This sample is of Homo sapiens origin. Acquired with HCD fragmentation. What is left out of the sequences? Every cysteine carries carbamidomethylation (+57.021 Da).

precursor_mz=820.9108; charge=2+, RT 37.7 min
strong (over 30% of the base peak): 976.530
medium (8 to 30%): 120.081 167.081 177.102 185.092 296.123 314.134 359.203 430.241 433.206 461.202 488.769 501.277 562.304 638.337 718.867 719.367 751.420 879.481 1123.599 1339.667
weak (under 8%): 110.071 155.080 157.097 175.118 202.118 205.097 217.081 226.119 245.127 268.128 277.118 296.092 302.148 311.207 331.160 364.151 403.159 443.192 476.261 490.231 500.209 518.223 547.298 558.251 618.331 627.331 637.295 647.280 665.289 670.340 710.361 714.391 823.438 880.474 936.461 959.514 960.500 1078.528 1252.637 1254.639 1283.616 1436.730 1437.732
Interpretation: GFPSEFPGALHAAPSR
Reliability: confident
Mods: none | Precursor mass error: -2.2 ppm | Intensity explained: 90%
Marked peaks: 175.118 = y_1 +R, 359.203 = y_3 +PS, 430.241 = y_4 +A, 501.277 = y_5 +A, 638.337 = y_6 +H, 751.420 = y_7 +L, 879.481 = y_9 +GA, 976.530 = y_10 +P, 488.769 = y_10 2+, 1123.599 = y_11 +F, 562.304 = y_11 2+, 1252.637 = y_12 +E, 1339.667 = y_13 +S, 670.340 = y_13 2+, 1436.730 = y_14 +P, 718.867 = y_14 2+, 205.097 = b_2 +GF, 302.148 = b_3 +P, 518.223 = b_5 +SE, 665.289 = b_6 +F, 245.127 = y_2-NH3, 500.209 = b_5-H2O, 647.280 = b_6-H2O, 177.102 = a_2, 490.231 = a_5, 637.295 = a_6, 155.080 = internal PG, 157.097 = internal PS-CO, 167.081 = internal PS-H2O, 185.092 = internal PS, 217.081 = internal SE, 226.119 = internal PGA, 277.118 = internal EF, 296.123 = internal PSE-H2O, 314.134 = internal PSE, 364.151 = internal SEF, 461.202 = internal FPSE, 476.261 = internal PGALH, 547.298 = internal PGALHA, 558.251 = internal PSEFP, 110.071 = imm H, 120.081 = imm F, 719.367 = y_14 2+ isotope, 1437.732 = y_14 isotope